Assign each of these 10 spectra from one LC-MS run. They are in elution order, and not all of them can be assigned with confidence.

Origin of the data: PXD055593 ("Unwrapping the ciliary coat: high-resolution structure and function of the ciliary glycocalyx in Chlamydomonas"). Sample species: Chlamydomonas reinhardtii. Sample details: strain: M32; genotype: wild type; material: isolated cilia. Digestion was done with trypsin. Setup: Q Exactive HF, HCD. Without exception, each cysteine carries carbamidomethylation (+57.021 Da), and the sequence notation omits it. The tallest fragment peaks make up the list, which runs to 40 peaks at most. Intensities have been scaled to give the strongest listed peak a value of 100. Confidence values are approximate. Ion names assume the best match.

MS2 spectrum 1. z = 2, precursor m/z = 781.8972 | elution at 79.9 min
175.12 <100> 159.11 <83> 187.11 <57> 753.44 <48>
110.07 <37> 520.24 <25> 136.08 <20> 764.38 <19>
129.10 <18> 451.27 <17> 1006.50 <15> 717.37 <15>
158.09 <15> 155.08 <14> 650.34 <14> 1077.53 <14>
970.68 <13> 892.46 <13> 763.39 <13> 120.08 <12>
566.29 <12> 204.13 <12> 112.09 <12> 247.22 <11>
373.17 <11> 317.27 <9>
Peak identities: y1+ +R 175.12; y3+ +YL 451.27; y4+ +D 566.29; y7+ +TN(-17.03)K 892.46; y8+ +N 1006.50; y9+ +A 1077.53; b2+ +SV 187.11; b4+ +AD 373.17; y1-NH3+ 158.09; a2+ 159.11; imm(R-NH3) 112.09; imm(Y) 136.08
Peptide matches:
1. SVADLANTN(-17.03)KDYLR (confidence 60%)
2. SVADLAN(-17.03)TNKDYLR (confidence 10%)
3. something else (confidence 30%)
Same sequence; the site is what is uncertain.

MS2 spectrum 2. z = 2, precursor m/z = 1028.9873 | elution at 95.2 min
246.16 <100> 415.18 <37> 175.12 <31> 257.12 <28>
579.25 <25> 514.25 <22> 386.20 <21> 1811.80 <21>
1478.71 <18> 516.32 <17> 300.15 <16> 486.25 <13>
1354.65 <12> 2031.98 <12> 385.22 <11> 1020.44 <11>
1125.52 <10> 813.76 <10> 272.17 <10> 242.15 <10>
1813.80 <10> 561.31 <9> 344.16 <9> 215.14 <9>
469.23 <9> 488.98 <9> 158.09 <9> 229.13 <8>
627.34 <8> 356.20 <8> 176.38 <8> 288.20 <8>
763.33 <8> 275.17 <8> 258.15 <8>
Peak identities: y1+ +R 175.12; y2+ +A 246.16; y5+ +MSD 579.25; y10+ 1020.44; b3+ +AGQ 257.12; b4+ +V 356.20; b15+ 1478.71; b18+ +MSD 1811.80; y1-NH3+ 158.09; y3-NH3+ 344.16; a3+ 229.13; int VEA 300.15
Peptide matches:
1. AGQVEAMPPRPASADMSDAR (confidence 90%)
Elemental formula: C83H137N27O30S2
Precursor error: +6.5 ppm

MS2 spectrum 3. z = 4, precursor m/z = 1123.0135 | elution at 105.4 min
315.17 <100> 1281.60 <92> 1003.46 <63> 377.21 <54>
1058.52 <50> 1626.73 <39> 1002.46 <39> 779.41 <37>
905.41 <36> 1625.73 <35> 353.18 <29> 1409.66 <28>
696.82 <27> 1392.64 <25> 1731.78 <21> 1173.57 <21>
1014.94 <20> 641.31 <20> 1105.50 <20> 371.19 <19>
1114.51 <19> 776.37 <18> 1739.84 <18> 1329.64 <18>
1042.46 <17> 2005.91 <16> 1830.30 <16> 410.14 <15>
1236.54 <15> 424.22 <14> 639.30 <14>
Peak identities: y3+ +TTR 377.21; y5+ +FD 639.30; y6+ +H 776.37; y7+ +E 905.41; y8+ +H 1042.46; y11+ +PAA 1281.60; y11++ 641.31; y12+ +Q 1409.66; y14+ +TD 1625.73; b3+ +TVN 315.17; y12-NH3+ 1392.64; y12-NH3++ 696.82; int MYD 410.14; y14+ isotope 1626.73
Peptide matches:
1. TVNMYDTQSSTFQPRPEGPFEAEHITDQPAAHEHFDTTR via the M+1 peak (confidence 50%)
2. something else (confidence 50%)

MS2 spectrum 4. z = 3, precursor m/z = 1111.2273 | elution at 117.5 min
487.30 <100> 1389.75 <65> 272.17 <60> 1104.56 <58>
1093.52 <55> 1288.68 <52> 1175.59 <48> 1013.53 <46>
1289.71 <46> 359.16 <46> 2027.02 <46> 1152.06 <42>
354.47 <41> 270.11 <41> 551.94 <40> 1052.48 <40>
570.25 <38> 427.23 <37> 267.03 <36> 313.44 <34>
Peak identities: y4+ 487.30; y10+ 1104.56; y11+ +A 1175.59; y12+ +L 1288.68; y13+ +T 1389.75
Peptide matches:
1. FATGTGEAATGLQVAWAGNHTLASASEKDNVVR via the M+2 peak (confidence 55%)
2. something else (confidence 45%)

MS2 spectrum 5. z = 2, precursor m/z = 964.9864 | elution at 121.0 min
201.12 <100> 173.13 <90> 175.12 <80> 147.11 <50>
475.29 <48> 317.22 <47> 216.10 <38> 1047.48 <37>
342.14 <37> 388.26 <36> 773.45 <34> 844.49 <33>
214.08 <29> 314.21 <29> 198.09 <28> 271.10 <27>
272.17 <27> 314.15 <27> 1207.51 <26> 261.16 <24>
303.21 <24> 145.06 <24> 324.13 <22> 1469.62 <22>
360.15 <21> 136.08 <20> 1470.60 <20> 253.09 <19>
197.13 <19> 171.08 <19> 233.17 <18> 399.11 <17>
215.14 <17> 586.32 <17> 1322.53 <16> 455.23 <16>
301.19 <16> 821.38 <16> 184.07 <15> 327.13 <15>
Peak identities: y1+ +K 147.11; y3+ +GL 317.22; y4+ +A 388.26; y5+ +S 475.29; y8+ +GLQ 773.45; y9+ +A 844.49; b2+ +SG 145.06; b3+ +S(-18.01) 214.08; b4+ +G 271.10; b5+ +A 342.14; b6+ +L 455.23; y6-NH3+ 586.32; b4-H2O+ 253.09; b5-H2O+ 324.13; a5+ 314.15; int GS(-18.01)G 184.07; int S(-18.01)GA 198.09; int SAG 216.10
Peptide matches:
1. SGS(-18.01)GALTGDDLEAGLQSAGLK (confidence 60%)
2. S(-18.01)GSGALTGDDLEAGLQSAGLK (confidence 25%)
3. something else (confidence 15%)
Same sequence; the site is what is uncertain.

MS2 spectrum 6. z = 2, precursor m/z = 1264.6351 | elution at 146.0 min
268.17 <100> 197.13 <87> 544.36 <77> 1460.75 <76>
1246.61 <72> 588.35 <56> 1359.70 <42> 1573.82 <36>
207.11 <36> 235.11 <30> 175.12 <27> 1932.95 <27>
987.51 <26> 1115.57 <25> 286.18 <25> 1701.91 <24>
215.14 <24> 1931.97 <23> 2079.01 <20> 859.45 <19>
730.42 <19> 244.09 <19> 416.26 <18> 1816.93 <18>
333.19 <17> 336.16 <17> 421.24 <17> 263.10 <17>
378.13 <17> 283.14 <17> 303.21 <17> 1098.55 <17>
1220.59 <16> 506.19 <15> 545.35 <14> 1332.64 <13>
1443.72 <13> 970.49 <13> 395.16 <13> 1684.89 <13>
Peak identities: y2+ +RK 303.21; y4+ +QI 544.36; y6+ +AD 730.42; y7+ +E 859.45; y8+ +Q 987.51; y9+ +Q 1115.57; y10+ +M 1246.61; y11+ +L 1359.70; y12+ +T 1460.75; y13+ +L 1573.82; y14+ +Q 1701.91; y15+ +D 1816.93; y16+ +D 1931.97; y17+ +F 2079.01; b2+ +LT 215.14; b3+ +A 286.18; y8-NH3+ 970.49; y9-NH3+ 1098.55; y12-NH3+ 1443.72; y14-NH3+ 1684.89; b2-H2O+ 197.13; b3-H2O+ 268.17; int AY-CO 207.11; int AY 235.11; int DQ 244.09; int FD 263.10; int TAY 336.16; int FDD 378.13; int FDDQ 506.19
Peptide matches:
1. LTAYFDDQLTLMQQEADQIRK via the M+1 peak (confidence 99%)
Elemental formula: C110H175N29O37S

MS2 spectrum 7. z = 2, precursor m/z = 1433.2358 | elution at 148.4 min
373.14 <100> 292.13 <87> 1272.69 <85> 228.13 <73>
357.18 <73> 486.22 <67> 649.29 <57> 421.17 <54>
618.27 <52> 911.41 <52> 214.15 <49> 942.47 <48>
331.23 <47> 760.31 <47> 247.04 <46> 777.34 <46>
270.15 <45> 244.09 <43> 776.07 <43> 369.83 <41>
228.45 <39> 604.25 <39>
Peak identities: y3+ +ALK 331.23; y12+ 1272.69; b2+ +IN 228.13; b3+ +E 357.18; b4+ +E 486.22; b5+ +Y 649.29; b6+ +Q 777.34; b6-NH3+ 760.31; int NE 244.09; int YQ 292.13; int NEE 373.14; int EYQ 421.17
Peptide matches:
1. INEEYQIMTGEVGKPSTTAEELLALK via the M+1 peak (confidence 90%)
Elemental formula: C125H206N30O44S

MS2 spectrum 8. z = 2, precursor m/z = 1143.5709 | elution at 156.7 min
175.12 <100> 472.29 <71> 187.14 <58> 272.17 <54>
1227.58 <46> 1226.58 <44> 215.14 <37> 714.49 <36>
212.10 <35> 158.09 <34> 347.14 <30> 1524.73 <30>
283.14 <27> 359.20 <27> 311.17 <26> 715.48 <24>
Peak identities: y1+ +R 175.12; y2+ +P 272.17; y3+ +S 359.20; y4+ +I 472.29; y11+ 1226.58; y14+ +ANL 1524.73; b2+ +TL 215.14; y1-NH3+ 158.09; a2+ 187.14; int M(+15.99)AQ 347.14; y11+ isotope 1227.58
Peptide matches:
1. TLM(+15.99)AQSIANLSGSNFFDISPR via the M+1 peak (confidence 90%)
Elemental formula: C99H157N27O33S

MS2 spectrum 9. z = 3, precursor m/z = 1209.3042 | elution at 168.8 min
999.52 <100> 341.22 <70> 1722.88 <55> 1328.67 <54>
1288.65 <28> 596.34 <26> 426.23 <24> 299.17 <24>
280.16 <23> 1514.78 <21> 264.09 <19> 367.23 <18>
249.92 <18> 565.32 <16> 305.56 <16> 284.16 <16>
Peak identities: y11+ 999.52; y14+ +PTM 1328.67; y18+ 1722.88; b3+ +ALN 299.17; b6+ +PSL 596.34; int PVS 284.16; int LQV 341.22; int PSLQ 426.23
Peptide matches:
1. ALNPSLQVAVGGPVSHDFLPSPLPTMPPTSLGAGSGR via the M+1 peak (confidence 55%)
2. something else (confidence 45%)

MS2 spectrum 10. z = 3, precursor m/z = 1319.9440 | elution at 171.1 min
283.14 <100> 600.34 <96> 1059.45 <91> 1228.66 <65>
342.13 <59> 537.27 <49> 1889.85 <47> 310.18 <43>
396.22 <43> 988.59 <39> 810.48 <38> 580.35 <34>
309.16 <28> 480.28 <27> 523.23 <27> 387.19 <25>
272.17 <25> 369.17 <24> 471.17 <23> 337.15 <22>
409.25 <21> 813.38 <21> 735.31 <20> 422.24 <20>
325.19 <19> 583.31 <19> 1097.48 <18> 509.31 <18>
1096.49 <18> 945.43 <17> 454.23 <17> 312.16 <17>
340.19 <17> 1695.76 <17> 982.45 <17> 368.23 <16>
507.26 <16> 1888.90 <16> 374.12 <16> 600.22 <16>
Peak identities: y2+ +YK 310.18; y3+ +V 409.25; y4+ +A 480.28; y9+ 988.59; b3+ +EKE 387.19; y11-NH3+ 1228.66; b3-H2O+ 369.17
Peptide matches:
1. EKEPQPPNLDFEMDPEDEEMYFQEPGQLLAVYK via the M+2 peak (confidence 50%)
2. something else (confidence 50%)